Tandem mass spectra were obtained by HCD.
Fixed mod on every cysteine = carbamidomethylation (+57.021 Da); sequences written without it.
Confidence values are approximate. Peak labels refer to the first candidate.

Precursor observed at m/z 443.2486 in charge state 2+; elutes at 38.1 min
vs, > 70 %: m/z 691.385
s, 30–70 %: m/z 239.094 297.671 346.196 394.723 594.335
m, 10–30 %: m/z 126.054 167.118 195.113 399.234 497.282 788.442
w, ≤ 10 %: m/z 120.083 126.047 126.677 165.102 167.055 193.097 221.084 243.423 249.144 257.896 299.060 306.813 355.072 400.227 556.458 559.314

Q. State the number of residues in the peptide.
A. Its length is 8 residues.

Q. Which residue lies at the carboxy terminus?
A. That is arginine (R).

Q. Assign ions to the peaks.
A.
ion	m/z
a2	167.118
b2	195.113
y4(2+)	249.144
y5(2+)	297.671
y6(2+)	346.196
y7(2+)	394.723
y3	400.227
y4	497.282
y5	594.335
y6	691.385
y7	788.442

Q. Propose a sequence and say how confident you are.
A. {"PPPPPPQR": "99%"}

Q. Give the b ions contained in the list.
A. b2.